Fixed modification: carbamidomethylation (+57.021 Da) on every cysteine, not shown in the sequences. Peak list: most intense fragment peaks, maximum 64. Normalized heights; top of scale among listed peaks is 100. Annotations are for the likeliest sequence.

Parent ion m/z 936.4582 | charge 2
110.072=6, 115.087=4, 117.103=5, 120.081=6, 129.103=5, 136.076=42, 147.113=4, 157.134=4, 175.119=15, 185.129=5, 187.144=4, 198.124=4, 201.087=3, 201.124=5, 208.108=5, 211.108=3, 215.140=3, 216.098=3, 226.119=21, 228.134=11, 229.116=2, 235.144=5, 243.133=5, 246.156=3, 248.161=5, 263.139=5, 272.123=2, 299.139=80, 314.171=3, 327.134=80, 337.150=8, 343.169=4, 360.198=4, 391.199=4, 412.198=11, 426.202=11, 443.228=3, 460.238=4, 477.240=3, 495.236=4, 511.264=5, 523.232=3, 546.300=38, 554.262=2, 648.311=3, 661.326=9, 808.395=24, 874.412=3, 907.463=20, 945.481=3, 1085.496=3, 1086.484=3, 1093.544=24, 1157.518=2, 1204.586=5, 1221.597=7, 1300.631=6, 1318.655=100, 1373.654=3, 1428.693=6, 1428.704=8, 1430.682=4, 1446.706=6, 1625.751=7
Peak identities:
120.081 immonium F
136.076 immonium Y
175.119 y1
198.124 int(QP-28)
226.119 int(QP)
228.134 int(VQ)
235.144 int(YV-28)
246.156 y2
263.139 int(YV)
299.139 a2
327.134 b2
343.169 y3-17
360.198 y3
391.199 int(YVQ)
412.198 int(PQW)
426.202 b3
511.264 int(PQWV)
546.300 y5
554.262 b4
661.326 y6
808.395 y7
907.463 y8
1093.544 y9
1204.586 y10-17
1221.597 y10
1318.655 y11
1428.704 y12-18
1446.706 y12
Sequence: YYVQPQWVFDSVNAR
Match probability: 99%
Alternatives: n/a
Precursor mass error: +0.9 ppm | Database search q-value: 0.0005 | Stretches of unproven order: S11-V12

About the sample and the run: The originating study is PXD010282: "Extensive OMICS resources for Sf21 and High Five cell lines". Species in the dataset: Spodoptera frugiperda and Trichoplusia ni. Sample details: strain: Sf21; material: cells; extract: tryptic peptides, high pH reversed-phase prefractionated; method: MaxQuant Andromeda peak list, HCD FTMS. Protein digestion was performed with trypsin. Multiply charged fragments may be listed at their singly charged m/z, since the data were charge-deconvoluted.